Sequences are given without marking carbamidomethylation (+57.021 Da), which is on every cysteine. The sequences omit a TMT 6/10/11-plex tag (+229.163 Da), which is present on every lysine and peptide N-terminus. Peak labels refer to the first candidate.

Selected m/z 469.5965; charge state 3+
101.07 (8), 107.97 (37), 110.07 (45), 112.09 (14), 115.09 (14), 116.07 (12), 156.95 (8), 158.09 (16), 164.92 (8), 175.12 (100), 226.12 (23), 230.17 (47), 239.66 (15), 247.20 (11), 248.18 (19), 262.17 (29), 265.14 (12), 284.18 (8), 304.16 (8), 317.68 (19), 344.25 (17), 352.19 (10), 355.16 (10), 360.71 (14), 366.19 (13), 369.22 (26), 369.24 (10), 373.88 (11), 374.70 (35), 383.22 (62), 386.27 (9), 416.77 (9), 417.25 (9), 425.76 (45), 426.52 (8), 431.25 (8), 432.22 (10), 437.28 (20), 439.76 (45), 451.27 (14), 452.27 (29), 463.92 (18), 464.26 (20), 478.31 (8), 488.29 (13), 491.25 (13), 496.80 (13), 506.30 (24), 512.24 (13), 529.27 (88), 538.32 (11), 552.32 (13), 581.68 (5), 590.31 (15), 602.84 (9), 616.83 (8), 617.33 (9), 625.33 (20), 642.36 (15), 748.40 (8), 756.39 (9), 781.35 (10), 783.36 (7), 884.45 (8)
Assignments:
175.12 y1
304.16 y2
432.22 y3
529.27 y4
265.14 y4(2+)
642.36 y5
756.39 y6
884.45 y7
386.27 b1
262.17 b2(2+)
383.22 b4(2+)
439.76 b5(2+)
488.29 b6(2+)
552.32 b7(2+)
616.83 b8(2+)
158.09 y1-NH3
512.24 y4-NH3
625.33 y5-NH3
506.30 b2-NH3
317.68 b3-NH3(2+)
748.40 b4-NH3
374.70 b4-NH3(2+)
431.25 b5-NH3(2+)
463.92 precursor-NH3(3+)
226.12 int. PQ
355.16 int. PQE
101.07 immonium Q
110.07 immonium H
112.09 immonium R-NH3
230.17 whole tag
464.26 precursor-NH3(3+) 13C
617.33 b8(2+) 13C
Putative peptide: RHQNLPQER - 0.99
Mods: only the fixed ones
Formula: C56[13C]4H100N21[15N]O17
Theoretical neutral mass: 1405.7741 Da
Taxon: Mus musculus
Precursor neutral mass: 1405.768 Da

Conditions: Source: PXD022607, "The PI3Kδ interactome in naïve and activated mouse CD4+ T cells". In terms of species, the sample is from Mus musculus. Recorded for this sample: material: CD4+ T cell blasts; extract: streptavidin affinity purification; mixed: p110δ-AviTag vs control pull-down, unstimulated vs TCR-stimulated. Proteolysis was carried out with trypsin. Instrument = Q Exactive Plus; fragmentation = HCD.